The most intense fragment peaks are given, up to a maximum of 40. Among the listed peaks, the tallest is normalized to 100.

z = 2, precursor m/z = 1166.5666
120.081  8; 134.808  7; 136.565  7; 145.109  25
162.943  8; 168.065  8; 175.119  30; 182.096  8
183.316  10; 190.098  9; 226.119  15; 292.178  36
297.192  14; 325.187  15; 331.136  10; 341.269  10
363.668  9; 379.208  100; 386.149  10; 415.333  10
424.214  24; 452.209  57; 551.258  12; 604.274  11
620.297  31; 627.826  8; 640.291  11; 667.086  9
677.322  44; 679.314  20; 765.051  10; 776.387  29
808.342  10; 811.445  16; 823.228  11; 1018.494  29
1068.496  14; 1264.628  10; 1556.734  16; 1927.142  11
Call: [iTRAQ4plex]-FC[Carbamidomethyl]PAGVYEFVPLEQGDGFR (confident, 99%)
Modified residues: an iTRAQ 4-plex tag on the N-terminus and carbamidomethylation on C2
Calculated mass: 2331.1116 Da
Bond coverage: 11 of 18
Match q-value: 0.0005
Protein's organism: Mus musculus
Neutral mass: 2331.119 Da
Peak annotations:
* 175.119 = y_1 +R
* 379.208 = y_3 +GF
* 551.258 = y_5 +GD
* 679.314 = y_6 +Q
* 1018.494 = y_9 +PLE
* 1264.628 = y_11 +FV
* 1556.734 = y_13 +YE
* 292.178 = b_1 +[iTRAQ4plex]-F
* 452.209 = b_2 +C[Carbamidomethyl]
* 620.297 = b_4 +PA
* 677.322 = b_5 +G
* 776.387 = b_6 +V
* 1068.496 = b_8 +YE
* 424.214 = a_2
* 226.119 = PAG internal
* 325.187 = PAGV internal
* 386.149 = C[Carbamidomethyl]PAG internal
* 640.291 = PLEQGD internal
* 120.081 = immonium F
* 145.109 = intact tag

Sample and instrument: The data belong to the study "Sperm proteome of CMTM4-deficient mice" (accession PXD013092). In terms of species, the sample is from Mus musculus. Recorded for this sample: material: sperm; itraq mix: Cmtm4 knockout and wild type. Digestion: trypsin. Mass spectrometer used: Q Exactive.